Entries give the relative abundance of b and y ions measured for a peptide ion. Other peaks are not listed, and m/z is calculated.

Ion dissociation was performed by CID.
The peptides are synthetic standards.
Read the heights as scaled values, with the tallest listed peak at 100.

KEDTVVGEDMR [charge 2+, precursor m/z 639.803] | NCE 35
258.145=3 b2
306.159=77 y2
373.172=9 b3
421.186=4 y3
474.219=1 b4
550.229=2 y4
573.288=13 b5
607.250=30 y5
672.356=13 b6
706.319=38 y6
729.378=1 b7
805.387=10 y7
858.420=5 b8
906.435=20 y8
973.447=100 b9
1021.462=19 y9
1104.488=2 b10
1150.505=24 y10

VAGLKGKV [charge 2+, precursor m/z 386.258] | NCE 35
118.086=3 y1
171.113=29 b2
228.134=7 b3
301.205=38 y6^2
303.203=7 y3
327.719=10 b7^2
336.724=100 y7^2
341.218=6 b4
431.298=14 y4
469.313=3 b5
526.335=2 b6
544.382=6 y5
601.403=88 y6
654.430=18 b7
672.440=50 y7

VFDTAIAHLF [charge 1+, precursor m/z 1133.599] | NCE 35
416.229=8 y3
487.266=7 y4
534.256=2 b5
600.350=3 y5
647.340=3 b6
671.388=2 y6
718.377=7 b7
772.435=6 y7
855.436=50 b8
887.462=3 y8
968.520=100 b9

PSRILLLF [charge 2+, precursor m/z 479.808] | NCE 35
166.086=29 y1
185.092=3 b2
227.642=18 b4^2
279.170=54 y2
284.184=4 b5^2
341.193=30 b3
392.254=9 y3
397.268=90 b7^2
454.277=9 b4
567.361=38 b5
680.445=100 b6
774.524=4 y6
793.529=77 b7
861.556=2 y7

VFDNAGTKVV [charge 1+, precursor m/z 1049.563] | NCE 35
345.250=1 y3
503.319=3 y5
547.251=4 b5
574.356=2 y6
604.273=2 b6
688.399=25 y7
705.320=7 b7
803.426=6 y8
833.415=16 b8
932.484=100 b9
950.494=3 y9